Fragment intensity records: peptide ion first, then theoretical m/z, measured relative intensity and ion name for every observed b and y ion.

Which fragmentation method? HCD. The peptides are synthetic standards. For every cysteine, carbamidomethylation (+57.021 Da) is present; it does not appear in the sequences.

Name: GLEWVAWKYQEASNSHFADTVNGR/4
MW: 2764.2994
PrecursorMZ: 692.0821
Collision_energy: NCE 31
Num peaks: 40
171.113 87 b_2
175.119 30 y_1
232.140 10 y_2
300.155 53 b_3
346.183 20 y_3
445.252 10 y_4
486.235 30 b_4
508.749 17 y_9++
546.299 47 y_5
552.265 10 y_10++
567.293 7 b_9++
585.303 20 b_5
641.970 63 y_17+++
652.803 20 y_12++
656.340 7 b_6
661.326 33 y_6
688.321 50 y_13++
703.996 30 y_18+++
727.675 70 y_19+++
731.362 7 b_12++
732.363 77 y_7
752.842 33 y_14++
760.698 57 y_20+++
774.878 10 b_13++
807.382 10 b_21+++
816.872 23 y_15++
822.724 33 y_21+++
842.420 20 b_7
865.739 10 y_22+++
879.432 80 y_8
898.403 100 y_16++
962.451 40 y_17++
1016.491 13 y_9
1017.479 10 b_17++
1055.490 17 y_18++
1091.009 10 y_19++
1103.523 13 y_10
1210.569 7 b_21++
1304.598 7 y_12
1375.635 7 y_13

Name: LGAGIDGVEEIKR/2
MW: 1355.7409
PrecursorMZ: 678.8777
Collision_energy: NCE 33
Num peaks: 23
171.113 35 b_2
175.119 23 y_1
242.150 14 b_3
299.171 38 b_4
303.214 7 y_2
412.255 5 b_5
415.740 6 y_7++
416.298 10 y_3
473.254 10 y_8++
527.282 6 b_6
529.796 6 y_9++
545.341 12 y_4
558.306 22 y_10++
593.825 20 y_11++
622.336 29 y_12++
674.383 32 y_5
773.452 10 y_6
830.473 62 y_7
945.500 100 y_8
1058.584 12 y_9
1115.605 21 y_10
1186.643 7 y_11
1243.664 10 y_12

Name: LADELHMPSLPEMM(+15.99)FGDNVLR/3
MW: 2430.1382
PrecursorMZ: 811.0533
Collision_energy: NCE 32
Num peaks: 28
175.119 23 y_1
185.128 9 b_2
288.203 12 y_2
300.155 5 b_3
387.271 3 y_3
429.198 4 b_4
454.221 2 b_8++
484.237 4 y_8++
501.314 31 y_4
542.282 5 b_5
549.757 5 y_9++
602.805 3 b_11++
614.278 3 y_10++
616.341 13 y_5
662.805 64 y_11++
667.326 5 b_12++
673.363 91 y_6
679.341 47 b_6
810.381 90 b_7
820.431 100 y_7
907.434 5 b_8
967.467 18 y_8
994.466 27 b_9
1098.507 23 y_9
1107.550 56 b_10
1324.602 12 y_11
1333.646 12 b_12
1621.771 3 y_14